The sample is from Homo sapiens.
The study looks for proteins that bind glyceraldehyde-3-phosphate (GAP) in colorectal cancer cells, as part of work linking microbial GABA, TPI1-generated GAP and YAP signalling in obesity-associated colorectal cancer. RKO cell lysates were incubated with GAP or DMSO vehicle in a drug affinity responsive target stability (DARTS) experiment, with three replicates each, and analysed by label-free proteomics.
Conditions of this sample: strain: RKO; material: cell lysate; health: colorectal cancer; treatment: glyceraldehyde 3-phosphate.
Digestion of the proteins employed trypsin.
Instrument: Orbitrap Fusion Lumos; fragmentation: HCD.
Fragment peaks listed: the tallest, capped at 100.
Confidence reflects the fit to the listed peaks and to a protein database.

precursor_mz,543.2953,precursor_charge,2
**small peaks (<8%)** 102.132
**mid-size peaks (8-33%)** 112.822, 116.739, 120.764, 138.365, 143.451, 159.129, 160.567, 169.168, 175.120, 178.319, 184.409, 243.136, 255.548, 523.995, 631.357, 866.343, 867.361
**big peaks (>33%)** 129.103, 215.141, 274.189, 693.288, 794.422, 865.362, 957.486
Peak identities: 175.120: y1, 274.189: y2, 631.357: y6, 794.422: y7, 957.486: y8
Top hit: KYYGAQTVR
Confidence in the match: very high
Next best: none
Modifications: none; Precursor mass error: +8.7 ppm; Share of listed intensity explained: 38%; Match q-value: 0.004; Protein match: Fumarate hydratase, mitochondrial (FH, P07954); Organism: Homo sapiens; Measured neutral mass: 1084.576 Da; Peptide ends: one end was not made by the enzyme